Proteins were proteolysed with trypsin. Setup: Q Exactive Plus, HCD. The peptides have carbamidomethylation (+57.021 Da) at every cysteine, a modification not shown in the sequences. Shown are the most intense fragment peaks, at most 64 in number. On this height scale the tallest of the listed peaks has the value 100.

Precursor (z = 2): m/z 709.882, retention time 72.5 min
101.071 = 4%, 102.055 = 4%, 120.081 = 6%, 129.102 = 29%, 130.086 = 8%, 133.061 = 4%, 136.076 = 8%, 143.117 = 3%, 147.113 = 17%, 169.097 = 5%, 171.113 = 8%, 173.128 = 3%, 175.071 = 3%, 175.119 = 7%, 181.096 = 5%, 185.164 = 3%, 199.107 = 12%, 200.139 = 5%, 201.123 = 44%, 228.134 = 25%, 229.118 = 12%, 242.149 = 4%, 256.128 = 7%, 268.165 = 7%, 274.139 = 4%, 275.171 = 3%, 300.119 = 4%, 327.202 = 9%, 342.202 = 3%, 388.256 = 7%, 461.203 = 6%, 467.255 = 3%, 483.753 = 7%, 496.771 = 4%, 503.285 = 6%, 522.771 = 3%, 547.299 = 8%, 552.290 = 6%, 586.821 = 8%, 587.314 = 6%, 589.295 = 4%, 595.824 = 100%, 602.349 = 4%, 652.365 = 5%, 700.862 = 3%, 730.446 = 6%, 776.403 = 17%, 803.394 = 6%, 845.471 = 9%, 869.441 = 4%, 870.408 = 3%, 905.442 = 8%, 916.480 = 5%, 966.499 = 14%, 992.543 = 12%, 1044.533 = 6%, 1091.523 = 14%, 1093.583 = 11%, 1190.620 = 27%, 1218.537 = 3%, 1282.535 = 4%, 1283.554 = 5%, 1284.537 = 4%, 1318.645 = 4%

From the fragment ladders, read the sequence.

Precursor m/z 709.882, charge 2+, neutral mass 1417.749 Da.

y-ion series, C-terminus onward, starting at 19.018 (water plus a proton):
y1 147.113: +128.095 = K
y2 275.171: +128.058 = Q
y3 388.256: +113.085 = L/I
y4 503.285: +115.029 = D
y5 602.349: +99.064 = V
y6 730.446: +128.097 = K
y7 845.471: +115.025 = D
y8 992.543: +147.072 = F
y9 1093.583: +101.040 = T
End of the y ladder to MH+: 325.17 = an open gap

With a proton (1.007) as the starting point, the b ladder from the N-terminus reads:
b2 229.118: +228.111 = a gap that fits D + L/I, or E + V, or M + P (order open)
b ion 916.480: +687.362 = an open gap

Joining the ladders at b 229.118 and y 1093.583: 97.06 = P

Partial sequence: <228.111>PTFDKVDLQK. Each L may be isoleucine.

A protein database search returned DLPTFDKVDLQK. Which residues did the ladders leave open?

DL weighs 228.111, for the gap of 228.111.
Peptide mass: 1417.745 Da (calculated).

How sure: high
Ion assignments:
ion	m/z
Q immonium	101.071
F immonium	120.081
y1-H2O	129.102
y1-NH3	130.086
y1	147.113
int PT-CO	171.113
int PT-H2O	181.096
int PT	199.107
a2	201.123
b2	229.118
int LQ	242.149
y2	275.171
y3	388.256
int PTFD	461.203
y8++	496.771
y4	503.285
y9++	547.299
y10-H2O++	586.821
y10-NH3++	587.314
int PTFDK	589.295
y10++	595.824
y5	602.349
y11++	652.365
y6	730.446
y7	845.471
b8	916.480
y8	992.543
y9	1093.583